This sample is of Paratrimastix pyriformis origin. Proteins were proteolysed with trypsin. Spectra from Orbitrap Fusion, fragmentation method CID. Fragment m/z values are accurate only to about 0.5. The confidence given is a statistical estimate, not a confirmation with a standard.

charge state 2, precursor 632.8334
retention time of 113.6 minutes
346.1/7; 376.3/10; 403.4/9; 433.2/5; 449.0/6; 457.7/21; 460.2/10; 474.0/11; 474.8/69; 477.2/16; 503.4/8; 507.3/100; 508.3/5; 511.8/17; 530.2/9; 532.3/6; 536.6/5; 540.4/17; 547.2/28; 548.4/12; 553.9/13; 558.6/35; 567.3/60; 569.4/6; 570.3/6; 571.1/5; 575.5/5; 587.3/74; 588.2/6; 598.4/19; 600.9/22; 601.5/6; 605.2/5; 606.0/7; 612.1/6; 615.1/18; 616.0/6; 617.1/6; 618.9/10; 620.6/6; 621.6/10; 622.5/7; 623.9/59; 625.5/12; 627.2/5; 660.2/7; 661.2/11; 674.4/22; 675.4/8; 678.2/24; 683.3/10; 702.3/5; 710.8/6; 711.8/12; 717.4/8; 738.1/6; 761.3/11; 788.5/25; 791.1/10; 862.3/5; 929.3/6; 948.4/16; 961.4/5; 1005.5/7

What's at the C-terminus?
Leucine or isoleucine, symbol L/I.

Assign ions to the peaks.
587.3	b3
623.9	precursor-18^2+
788.5	b5
678.2	y6
674.4	b4
948.4	b6
477.2	y4
661.2	y6-17
791.1	y7
675.4	b4 M+1
1005.5	b7
660.2	y6-18
588.2	b3 M+1
569.4	b3-18

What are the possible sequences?
(+229.16)-MIISNC(+57.02)GQL
Estimated probability: 99%

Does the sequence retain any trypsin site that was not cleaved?
Count: 0.